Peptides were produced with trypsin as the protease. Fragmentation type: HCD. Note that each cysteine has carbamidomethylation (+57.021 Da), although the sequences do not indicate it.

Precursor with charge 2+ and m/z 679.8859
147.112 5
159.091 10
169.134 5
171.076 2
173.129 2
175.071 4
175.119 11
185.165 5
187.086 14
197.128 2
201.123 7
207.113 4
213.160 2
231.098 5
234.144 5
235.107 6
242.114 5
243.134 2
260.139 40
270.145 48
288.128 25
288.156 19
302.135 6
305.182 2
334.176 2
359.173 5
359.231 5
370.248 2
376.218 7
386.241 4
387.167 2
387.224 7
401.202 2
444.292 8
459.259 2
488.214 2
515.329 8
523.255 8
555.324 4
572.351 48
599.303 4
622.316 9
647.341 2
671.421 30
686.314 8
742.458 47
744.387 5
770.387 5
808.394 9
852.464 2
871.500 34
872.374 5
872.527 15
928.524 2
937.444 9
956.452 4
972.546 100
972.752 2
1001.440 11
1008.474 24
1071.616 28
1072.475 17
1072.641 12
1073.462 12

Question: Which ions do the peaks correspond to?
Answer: 175.119 [y1 +R]; 444.292 [y4 +GLV]; 515.329 [y5 +A]; 572.351 [y6 +G]; 671.421 [y7 +V]; 742.458 [y8 +A]; 871.500 [y9 +E]; 972.546 [y10 +T]; 1071.616 [y11 +V]; 175.071 [b2 +SS]; 288.156 [b3 +L]; 387.224 [b4 +V]; 370.248 [y3-NH3]; 555.324 [y6-NH3]; 270.145 [b3-H2O]; 599.303 [b6-H2O]; 359.231 [a4]; 173.129 [internal SL-CO]; 185.165 [internal LV-CO]; 201.123 [internal SL]; 213.160 [internal LV]; 231.098 [internal TE]; 302.135 [internal TEA]; 401.202 [internal VTEA]

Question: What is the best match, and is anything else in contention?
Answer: SSLVTEAVGAGLVR, probability 0.99

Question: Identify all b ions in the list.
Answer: b2, b3 and b4.

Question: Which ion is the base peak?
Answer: The signal at m/z 972.546 corresponds to y10, namely the last 10 residues (TEAVGAGLVR), charge 1+.